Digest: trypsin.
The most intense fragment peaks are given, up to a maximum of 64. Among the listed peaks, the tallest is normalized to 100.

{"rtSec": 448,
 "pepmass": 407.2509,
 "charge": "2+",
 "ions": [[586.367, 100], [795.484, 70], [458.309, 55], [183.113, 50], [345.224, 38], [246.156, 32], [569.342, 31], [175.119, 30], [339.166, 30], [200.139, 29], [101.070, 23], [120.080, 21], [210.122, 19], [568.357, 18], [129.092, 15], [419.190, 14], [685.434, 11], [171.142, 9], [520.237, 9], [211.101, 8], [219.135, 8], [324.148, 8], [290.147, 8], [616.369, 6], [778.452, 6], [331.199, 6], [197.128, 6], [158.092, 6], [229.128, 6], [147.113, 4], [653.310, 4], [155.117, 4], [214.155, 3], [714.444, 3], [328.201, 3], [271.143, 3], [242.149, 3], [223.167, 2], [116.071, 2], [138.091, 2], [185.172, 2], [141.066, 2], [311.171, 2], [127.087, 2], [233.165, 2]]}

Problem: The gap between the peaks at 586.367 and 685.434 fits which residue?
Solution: A difference of 99.067 is observed; it matches valine (V), residue mass 99.068.

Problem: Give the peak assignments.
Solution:
- a1, 101.070
- y1-NH3, 158.092
- y1, 175.119
- a2, 200.139
- b2-H2O, 210.122
- int(QL-CO), 214.155
- y2-NH3, 229.128
- int(QL), 242.149
- y2, 246.156
- a3, 328.201
- b3-NH3, 339.166
- y3, 345.224
- y4, 458.309
- y5-NH3, 569.342
- y5, 586.367
- y6, 685.434

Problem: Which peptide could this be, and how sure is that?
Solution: QVQLVAR
Probability: 99%

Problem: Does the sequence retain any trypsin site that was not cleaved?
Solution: Count: 0.

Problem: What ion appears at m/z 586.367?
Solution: The m/z 586.367 peak is y5, meaning the last 5 residues (QLVAR), charge 1+.

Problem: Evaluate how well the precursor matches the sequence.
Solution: The calculated m/z is 407.2507, so the error is +0.5 ppm.

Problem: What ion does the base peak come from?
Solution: The signal at m/z 586.367 corresponds to y5, namely the last 5 residues (QLVAR), charge 1+.